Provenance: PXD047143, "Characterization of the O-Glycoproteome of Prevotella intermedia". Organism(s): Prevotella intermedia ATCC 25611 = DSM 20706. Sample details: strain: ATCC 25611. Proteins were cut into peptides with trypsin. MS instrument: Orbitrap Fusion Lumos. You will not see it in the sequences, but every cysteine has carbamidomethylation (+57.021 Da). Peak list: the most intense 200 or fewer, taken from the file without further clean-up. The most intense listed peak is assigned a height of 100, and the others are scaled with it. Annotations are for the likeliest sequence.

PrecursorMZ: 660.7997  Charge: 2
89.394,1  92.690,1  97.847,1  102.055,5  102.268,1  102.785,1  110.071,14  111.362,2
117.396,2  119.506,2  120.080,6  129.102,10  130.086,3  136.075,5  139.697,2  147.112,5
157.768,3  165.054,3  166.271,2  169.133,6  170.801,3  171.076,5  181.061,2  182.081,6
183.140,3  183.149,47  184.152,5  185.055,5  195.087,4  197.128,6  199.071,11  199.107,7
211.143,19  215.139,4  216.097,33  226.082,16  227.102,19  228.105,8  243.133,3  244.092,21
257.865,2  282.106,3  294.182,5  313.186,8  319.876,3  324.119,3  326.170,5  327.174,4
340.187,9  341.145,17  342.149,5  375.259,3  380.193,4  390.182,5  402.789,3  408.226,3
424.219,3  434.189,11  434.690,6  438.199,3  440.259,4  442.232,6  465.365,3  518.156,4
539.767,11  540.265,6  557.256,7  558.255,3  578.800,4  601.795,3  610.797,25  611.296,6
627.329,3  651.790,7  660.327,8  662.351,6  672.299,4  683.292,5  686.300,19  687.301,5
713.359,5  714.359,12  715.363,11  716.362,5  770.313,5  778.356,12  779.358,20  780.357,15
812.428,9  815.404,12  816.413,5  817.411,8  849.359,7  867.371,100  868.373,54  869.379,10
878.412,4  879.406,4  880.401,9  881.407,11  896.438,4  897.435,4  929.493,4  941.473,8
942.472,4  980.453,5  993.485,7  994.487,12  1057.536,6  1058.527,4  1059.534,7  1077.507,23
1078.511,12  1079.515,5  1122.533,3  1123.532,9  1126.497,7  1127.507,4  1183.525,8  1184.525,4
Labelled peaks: {"102.055": "immonium E", "136.075": "immonium Y", "182.081": "y1", "216.097": "a2", "226.082": "b2-H2O", "244.092": "b2", "313.186": "PSK internal", "324.119": "b3-NH3", "340.187": "EPI internal", "341.145": "b3", "342.149": "b3 isotope", "434.189": "y7^2", "434.690": "y7^2 isotope", "442.232": "PSKE internal", "557.256": "PSKED internal", "558.255": "PSKED internal isotope", "651.790": "p-H2O^2", "683.292": "y5", "686.300": "PSKEDE internal", "687.301": "PSKEDE internal isotope", "770.313": "y6", "849.359": "y7-H2O", "867.371": "y7", "868.373": "y7 isotope", "869.379": "y7 2nd isotope", "980.453": "y8", "1077.507": "y9", "1078.511": "y9 isotope", "1079.515": "y9 2nd isotope"}
Proposed sequence: NEPIPSKEDEY
Conf.: very high
Modifications: none; Intensity explained: 42%; Bonds covered: 6 of 10; Observed mass: 1319.585 Da; Residues whose order the peaks leave open: N1-E2, K7-E10